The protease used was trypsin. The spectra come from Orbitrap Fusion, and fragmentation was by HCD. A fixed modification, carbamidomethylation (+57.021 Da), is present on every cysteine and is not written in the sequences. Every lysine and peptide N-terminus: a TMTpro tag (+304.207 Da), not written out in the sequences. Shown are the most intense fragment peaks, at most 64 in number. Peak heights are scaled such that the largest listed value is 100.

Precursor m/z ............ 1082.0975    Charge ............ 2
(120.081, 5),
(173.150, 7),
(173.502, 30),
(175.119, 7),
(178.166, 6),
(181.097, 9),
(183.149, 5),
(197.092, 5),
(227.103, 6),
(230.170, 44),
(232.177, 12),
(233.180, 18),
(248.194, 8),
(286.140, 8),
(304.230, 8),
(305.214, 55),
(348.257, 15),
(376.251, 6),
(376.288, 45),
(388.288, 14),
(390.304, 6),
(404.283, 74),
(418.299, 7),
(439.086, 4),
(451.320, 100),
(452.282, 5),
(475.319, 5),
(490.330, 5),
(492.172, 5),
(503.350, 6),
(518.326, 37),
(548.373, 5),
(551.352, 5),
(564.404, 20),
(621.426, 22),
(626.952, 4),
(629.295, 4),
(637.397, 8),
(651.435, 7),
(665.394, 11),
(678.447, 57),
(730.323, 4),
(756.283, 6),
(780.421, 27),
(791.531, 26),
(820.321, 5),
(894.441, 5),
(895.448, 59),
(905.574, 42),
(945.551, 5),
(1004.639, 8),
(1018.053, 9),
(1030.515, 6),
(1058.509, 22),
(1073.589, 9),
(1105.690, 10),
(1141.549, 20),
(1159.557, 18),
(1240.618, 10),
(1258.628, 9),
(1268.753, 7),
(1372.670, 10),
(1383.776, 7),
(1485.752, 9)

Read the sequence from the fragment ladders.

The neutral mass calculated from the precursor m/z 1082.0975 and charge 2+ is 2162.180 Da.

Reading the y ions from the C-terminus, with water plus a proton (19.018) as the start:
y1 451.320: +432.302 = K(+304.21)
y2 564.404: +113.084 = L/I
y3 621.426: +57.022 = G
y4 678.447: +57.021 = G
y5 791.531: +113.084 = L/I
y6 905.574: +114.043 = N
y7 1004.639: +99.065 = V
y8 1105.690: +101.051 = T
y9 1268.753: +163.063 = Y
y10 1383.776: +115.023 = D
Last y ion to MH+: 779.41 = residues not identified by this step

b series from the N-terminal end, starting value H+ (1.007):
b1 404.283: +403.276 = V with the terminal +304.21
b2 518.326: +114.043 = N
b3 665.394: +147.068 = F
b4 780.421: +115.027 = D
b5 895.448: +115.027 = D
b6 1058.509: +163.061 = Y
b7 1159.557: +101.048 = T
b8 1258.628: +99.071 = V
b9 1372.670: +114.042 = N
b10 1485.752: +113.082 = L/I

Matched to VNFDDYTVNLGGLK, 2162.187 Da calc. The ladders do not distinguish L from I.

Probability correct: 0.99
Fragment matches:
120.081 imm F
305.214 whole tag
376.288 a1
404.283 b1
451.320 y1
490.330 a2
492.172 int(NFDD)
518.326 b2
564.404 y2
621.426 y3
637.397 a3
665.394 b3
678.447 y4
780.421 b4
791.531 y5
895.448 b5
905.574 y6
1004.639 y7
1030.515 a6
1058.509 b6
1073.589 prec-NH3^2+
1105.690 y8
1141.549 b7-H2O
1159.557 b7
1240.618 b8-H2O
1258.628 b8
1268.753 y9
1372.670 b9
1383.776 y10
1485.752 b10